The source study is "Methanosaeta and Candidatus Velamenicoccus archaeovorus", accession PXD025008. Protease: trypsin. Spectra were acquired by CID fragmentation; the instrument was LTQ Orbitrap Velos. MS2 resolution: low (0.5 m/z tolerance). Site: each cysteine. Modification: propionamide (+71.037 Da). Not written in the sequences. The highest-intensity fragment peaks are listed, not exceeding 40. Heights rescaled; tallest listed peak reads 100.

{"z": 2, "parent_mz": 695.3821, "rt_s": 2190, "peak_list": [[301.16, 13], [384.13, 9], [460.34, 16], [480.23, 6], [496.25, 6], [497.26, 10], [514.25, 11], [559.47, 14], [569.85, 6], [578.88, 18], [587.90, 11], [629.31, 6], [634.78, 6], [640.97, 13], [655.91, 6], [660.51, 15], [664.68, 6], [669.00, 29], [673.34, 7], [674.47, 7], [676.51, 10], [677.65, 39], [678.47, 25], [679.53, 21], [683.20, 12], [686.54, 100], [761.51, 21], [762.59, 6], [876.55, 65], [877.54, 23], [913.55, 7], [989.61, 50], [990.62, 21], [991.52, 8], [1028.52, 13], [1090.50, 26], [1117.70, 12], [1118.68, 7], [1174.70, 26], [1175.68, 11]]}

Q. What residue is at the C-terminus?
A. Lysine (K)

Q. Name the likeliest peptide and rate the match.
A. TNGQLDTTVTVIK
ID confidence: 99%

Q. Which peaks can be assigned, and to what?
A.
686.54  precursor-H2O++
876.55  y8
989.61  y9
1174.70  y11
877.54  y8 13C
761.51  y7
990.62  y9 13C
578.88  y11-H2O++
460.34  y4
660.51  y6
559.47  y5 or y10++
1117.70  y10
1175.68  y11 13C
514.25  b5
587.90  y11++
497.26  b5-NH3
384.13  b4-NH3
913.55  b9-NH3
1118.68  y10 13C
629.31  b6
496.25  b5-H2O
762.59  y7 13C